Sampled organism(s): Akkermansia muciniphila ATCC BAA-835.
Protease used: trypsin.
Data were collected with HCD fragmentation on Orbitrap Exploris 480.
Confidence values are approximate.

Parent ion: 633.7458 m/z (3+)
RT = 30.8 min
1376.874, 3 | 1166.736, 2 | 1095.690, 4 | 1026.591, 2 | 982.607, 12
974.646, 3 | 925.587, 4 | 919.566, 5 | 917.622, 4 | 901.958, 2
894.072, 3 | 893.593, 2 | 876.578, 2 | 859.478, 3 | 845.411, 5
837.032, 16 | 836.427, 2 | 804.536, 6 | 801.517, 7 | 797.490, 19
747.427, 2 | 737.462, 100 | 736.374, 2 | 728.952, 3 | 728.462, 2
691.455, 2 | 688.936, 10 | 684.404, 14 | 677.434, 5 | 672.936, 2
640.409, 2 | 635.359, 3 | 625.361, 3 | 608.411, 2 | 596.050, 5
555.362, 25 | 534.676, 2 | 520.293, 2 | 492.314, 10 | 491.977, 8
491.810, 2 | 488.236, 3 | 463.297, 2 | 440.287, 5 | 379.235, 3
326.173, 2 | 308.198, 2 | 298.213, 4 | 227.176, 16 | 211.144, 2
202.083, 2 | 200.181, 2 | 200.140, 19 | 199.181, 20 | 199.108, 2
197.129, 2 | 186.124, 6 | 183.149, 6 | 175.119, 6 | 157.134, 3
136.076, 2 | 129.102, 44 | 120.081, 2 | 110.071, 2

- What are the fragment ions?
  175.119 y(1) +R; 555.362 y(5); 684.404 y(6) +E; 797.490 y(7) +L; 925.587 y(8) +K; 463.297 y(8)²⁺; 982.607 y(9) +G; 491.810 y(9)²⁺; 1095.690 y(10) +L; 1166.736 y(11) +A; 640.409 y(12)²⁺ +L; 1376.874 y(13) +P; 688.936 y(13)²⁺; 737.462 y(14)²⁺ +P; 801.517 y(15)²⁺ +K; 534.676 y(15)³⁺; 837.032 y(16)²⁺ +A; 596.050 y(17)³⁺ +L; 227.176 b(2) +IL; 298.213 b(3) +A; 804.536 b(8); 917.622 b(9) +L; 974.646 b(10) +G; 608.411 b(12)²⁺ +KL; 672.936 b(13)²⁺ +E; 728.462 y(14)-H2O²⁺; 728.952 y(14)-NH3²⁺; 199.181 a(2); 183.149 internal-PL-CO; 186.124 internal-GK; 197.129 internal-PV; 200.140 internal-AK; 211.144 internal-PL; 308.198 internal-PPL; 326.173 internal-EPV; 379.235 internal-PPLA

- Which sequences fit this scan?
  ILAKPPLALGKLEPVAIR
ID confidence: almost certain
Other candidates: nothing close